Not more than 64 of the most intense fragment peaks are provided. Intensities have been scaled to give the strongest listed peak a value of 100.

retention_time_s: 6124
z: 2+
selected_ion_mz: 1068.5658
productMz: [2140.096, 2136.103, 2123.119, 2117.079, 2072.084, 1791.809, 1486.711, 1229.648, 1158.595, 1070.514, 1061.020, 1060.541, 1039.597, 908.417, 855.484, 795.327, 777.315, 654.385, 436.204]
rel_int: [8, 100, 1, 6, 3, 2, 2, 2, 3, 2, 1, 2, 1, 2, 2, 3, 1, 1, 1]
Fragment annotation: 855.484: b7, 1039.597: b9, 2136.103: p
Sequence: KELLELEALSM(+15.99)AVESTGTAK
Estimated confidence: tentative
Lower-ranked matches: nothing close
Observed mass: 2135.117 Da

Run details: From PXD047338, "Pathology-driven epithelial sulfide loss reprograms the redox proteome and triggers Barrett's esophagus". This one is from Homo sapiens. Conditions of this sample: material: esophageal biopsy. The proteins underwent trypsin digestion. Instrument used: timsTOF Pro 2.